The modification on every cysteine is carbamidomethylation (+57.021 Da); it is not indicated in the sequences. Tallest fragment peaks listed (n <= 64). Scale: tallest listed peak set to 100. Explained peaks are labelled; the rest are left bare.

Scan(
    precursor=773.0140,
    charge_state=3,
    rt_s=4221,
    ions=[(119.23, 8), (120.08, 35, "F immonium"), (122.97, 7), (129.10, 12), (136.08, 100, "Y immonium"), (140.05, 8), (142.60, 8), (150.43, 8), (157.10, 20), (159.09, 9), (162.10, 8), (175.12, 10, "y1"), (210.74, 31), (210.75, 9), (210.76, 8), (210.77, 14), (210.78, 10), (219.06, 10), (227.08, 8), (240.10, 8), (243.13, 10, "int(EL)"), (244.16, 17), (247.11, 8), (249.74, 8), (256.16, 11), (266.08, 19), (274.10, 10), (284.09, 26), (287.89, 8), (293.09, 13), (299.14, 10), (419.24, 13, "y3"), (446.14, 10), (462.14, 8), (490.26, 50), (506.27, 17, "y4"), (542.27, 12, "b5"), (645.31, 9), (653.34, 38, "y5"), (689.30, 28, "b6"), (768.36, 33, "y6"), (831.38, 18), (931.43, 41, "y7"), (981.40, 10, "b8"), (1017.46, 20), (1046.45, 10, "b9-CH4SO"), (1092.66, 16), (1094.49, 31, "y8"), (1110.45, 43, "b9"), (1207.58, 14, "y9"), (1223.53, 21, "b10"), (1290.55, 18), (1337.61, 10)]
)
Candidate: RADQAM(+15.99)YEELYYDFSPFR
Assignment confidence: secure
Elemental formula: C105H145N25O33S
Mass error: +1.9 ppm
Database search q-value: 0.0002
Measured neutral mass: 2316.020 Da

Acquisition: Biological source: Actinia fragacea. Sample details: extract: SDT buffer protein extract, trypsin digest. The peptides result from digestion with trypsin. Analysis was carried out on Q Exactive HF.